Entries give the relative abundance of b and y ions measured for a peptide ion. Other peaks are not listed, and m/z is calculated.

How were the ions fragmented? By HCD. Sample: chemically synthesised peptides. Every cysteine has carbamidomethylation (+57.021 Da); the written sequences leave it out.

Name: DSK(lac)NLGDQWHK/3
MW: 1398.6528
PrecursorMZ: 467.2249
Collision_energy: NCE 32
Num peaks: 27
147.11 71 y1
203.07 32 b2
235.63 3 y3 2+
284.17 53 y2
299.66 20 y4 2+
344.17 6 b6 2+
357.17 14 y5 2+
385.68 48 y6 2+
401.68 1 b7 2+
403.18 41 b3
442.22 36 y7 2+
465.71 2 b8 2+
470.25 28 y3
499.25 56 y8 2+
517.23 28 b4
598.31 29 y4
599.30 56 y9 2+
627.28 1 b10 2+
630.31 7 b5
642.82 8 y10 2+
687.33 3 b6
713.34 26 y5
770.36 100 y6
802.36 1 b7
883.44 28 y7
997.48 19 y8
1116.50 1 b9

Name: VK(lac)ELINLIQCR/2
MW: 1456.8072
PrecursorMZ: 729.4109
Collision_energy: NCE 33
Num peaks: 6
175.12 29 y1
300.19 90 b2
429.23 100 b3
458.76 11 y7 2+
542.32 17 b4
655.40 5 b5

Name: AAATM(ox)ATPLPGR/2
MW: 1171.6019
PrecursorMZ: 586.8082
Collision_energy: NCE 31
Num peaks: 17
143.08 27 b2
175.12 100 y1
214.12 19 b3
232.14 8 y2
315.17 13 b4
329.19 35 y3
429.73 2 y8 2+
462.20 7 b5
480.25 13 y9 2+
533.24 4 b6
539.33 71 y5
634.29 12 b7
640.38 22 y6
711.41 26 y7
858.45 9 y8
959.50 8 y9
1030.54 6 y10

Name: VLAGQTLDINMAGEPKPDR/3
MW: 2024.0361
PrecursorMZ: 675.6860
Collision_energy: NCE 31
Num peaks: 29
175.12 72 y1
213.16 100 b2
258.15 2 y4 2+
284.20 18 b3
290.15 2 y2
341.22 8 b4
371.20 1 y6 2+
387.20 31 y3
435.23 1 y8 2+
500.75 2 y9 2+
557.77 28 y10 2+
570.32 1 b6
612.35 61 y5
614.31 9 y11 2+
671.82 26 y12 2+
728.37 30 y13 2+
741.39 3 y6
778.89 33 y14 2+
798.41 25 y7
819.93 2 b16 2+
869.45 52 y8
871.43 24 y16 2+
906.95 17 y17 2+
963.49 7 y18 2+
1000.49 14 y9
1114.53 32 y10
1227.61 6 y11
1342.64 10 y12
1455.73 6 y13

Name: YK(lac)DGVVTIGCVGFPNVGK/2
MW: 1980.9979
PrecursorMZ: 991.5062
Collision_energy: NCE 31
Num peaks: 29
147.11 14 y1
204.13 20 y2
303.20 10 y3
364.19 35 b2
417.25 6 y4
479.21 23 b3
514.30 100 y5
536.24 11 b4
632.82 1 b11 2+
635.30 9 b5
661.37 4 y6
718.39 21 y7
723.89 1 y14 2+
734.37 6 b6
809.92 2 y16 2+
817.46 13 y8
835.42 1 b7
889.94 1 b16 2+
948.50 2 b8
977.49 1 y9
1005.53 1 b9
1034.51 4 y10
1147.59 1 y11
1165.56 2 b10
1264.62 1 b11
1321.65 1 b12
1347.71 1 y13
1468.71 1 b13
1503.80 1 y15

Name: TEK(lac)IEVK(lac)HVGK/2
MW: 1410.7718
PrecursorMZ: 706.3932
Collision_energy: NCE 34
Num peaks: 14
147.11 40 y1
204.13 40 y2
231.10 26 b2
303.20 22 y3
431.21 100 b3
440.26 48 y4
544.30 7 b4
591.35 12 y9 2+
640.38 40 y5
739.45 36 y6
868.49 100 y7
972.52 8 b7
981.57 60 y8
1181.69 40 y9